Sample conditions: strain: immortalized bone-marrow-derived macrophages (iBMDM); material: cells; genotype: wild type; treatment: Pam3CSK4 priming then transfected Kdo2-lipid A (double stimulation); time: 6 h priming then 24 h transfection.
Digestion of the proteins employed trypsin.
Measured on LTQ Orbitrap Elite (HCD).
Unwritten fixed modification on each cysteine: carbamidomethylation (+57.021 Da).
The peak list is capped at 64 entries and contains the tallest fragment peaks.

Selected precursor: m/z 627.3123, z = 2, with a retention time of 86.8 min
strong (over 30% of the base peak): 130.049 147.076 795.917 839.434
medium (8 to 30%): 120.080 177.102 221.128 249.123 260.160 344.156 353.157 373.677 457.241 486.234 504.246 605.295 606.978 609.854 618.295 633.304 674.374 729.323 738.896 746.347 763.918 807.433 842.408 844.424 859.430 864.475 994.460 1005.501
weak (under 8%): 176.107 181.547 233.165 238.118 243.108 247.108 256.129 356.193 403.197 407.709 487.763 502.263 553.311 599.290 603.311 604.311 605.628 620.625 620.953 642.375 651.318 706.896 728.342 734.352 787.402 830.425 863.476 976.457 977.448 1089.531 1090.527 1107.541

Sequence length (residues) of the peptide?
A total of 11 residues.

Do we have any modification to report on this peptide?
Nope.

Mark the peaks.
y1 +Q = 147.08; y2 +I = 260.16; y4 +NQ = 502.26; y5 +T = 603.31; y9 = 1005.50; b2 +FT = 249.12; b4 +PG = 403.20; b5 +T = 504.25; b6 +F = 651.32; b9 +TNQ = 994.46; b10 +I = 1107.54; y1-NH3 = 130.05; b5-H2O = 486.23; b6-H2O = 633.30; b7-H2O = 734.35; b9-H2O = 976.46; b9-NH3 = 977.45; b10-H2O = 1089.53; b10-NH3 = 1090.53; a2 = 221.13; internal TPG-H2O = 238.12; internal NQ = 243.11; internal TPG = 256.13; internal TNQ = 344.16; internal NQI = 356.19; internal TNQI = 457.24; imm(F) = 120.08

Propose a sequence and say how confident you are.
FTPGTFTNQIQ (confident, 99%)